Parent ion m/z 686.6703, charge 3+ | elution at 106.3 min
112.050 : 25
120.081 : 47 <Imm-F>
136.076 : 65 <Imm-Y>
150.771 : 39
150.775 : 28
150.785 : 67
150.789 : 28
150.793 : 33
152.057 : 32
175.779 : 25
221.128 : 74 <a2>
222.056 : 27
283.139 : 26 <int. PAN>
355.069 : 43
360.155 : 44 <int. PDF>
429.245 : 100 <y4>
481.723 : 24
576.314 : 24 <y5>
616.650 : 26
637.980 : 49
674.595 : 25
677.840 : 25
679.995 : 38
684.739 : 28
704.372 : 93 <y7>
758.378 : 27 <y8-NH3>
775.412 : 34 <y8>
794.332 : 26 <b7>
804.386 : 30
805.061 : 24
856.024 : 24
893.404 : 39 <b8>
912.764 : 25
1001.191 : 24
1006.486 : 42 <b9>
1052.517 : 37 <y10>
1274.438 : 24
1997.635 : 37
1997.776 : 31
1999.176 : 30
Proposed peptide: TFGEPDFVIYNAGAFPANK (strong, 90%)
Molecular formula: C97H136N22O28 | Monoisotopic mass: 2056.9894 Da | Precursor error: -0.2 ppm | Share of listed intensity explained: 46% | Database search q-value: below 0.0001 | Protein: phosphoenolpyruvate carboxykinase (ATP) (CHLRE_02g141400v5, A8J0N7) | Organism: Chlamydomonas reinhardtii | Neutral mass: 2056.989 Da | Order taken from the database: T1-F7, Y10-N11, G13-A14, P16-K19

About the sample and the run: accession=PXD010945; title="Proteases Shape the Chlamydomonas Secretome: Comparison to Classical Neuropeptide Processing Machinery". Sample species: Chlamydomonas reinhardtii. Experimental condition: material: soluble secretome of mating gametes; extract: SDS-PAGE gel slice, tryptic digest. The protease here was trypsin. Mass spectrometer used: Orbitrap Fusion.